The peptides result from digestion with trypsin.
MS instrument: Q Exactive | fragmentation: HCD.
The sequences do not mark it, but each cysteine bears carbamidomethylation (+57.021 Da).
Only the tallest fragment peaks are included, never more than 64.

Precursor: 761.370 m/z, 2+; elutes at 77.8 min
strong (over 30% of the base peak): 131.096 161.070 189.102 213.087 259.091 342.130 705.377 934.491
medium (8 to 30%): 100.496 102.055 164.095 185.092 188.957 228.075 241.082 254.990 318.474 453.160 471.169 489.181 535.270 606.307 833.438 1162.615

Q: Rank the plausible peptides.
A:
- ETEEVTQVASETAK (99%)

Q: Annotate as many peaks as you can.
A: 102.06 [a1]; 213.09 [b2-H2O]; 241.08 [int(EE-H2O)]; 259.09 [int(EE)]; 342.13 [b3-H2O]; 471.17 [b4-H2O]; 489.18 [b4]; 535.27 [y5]; 606.31 [y6]; 705.38 [y7]; 833.44 [y8]; 934.49 [y9]

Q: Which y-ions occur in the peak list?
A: y5, y6, y7, y8 and y9.

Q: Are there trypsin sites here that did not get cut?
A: The peptide contains none.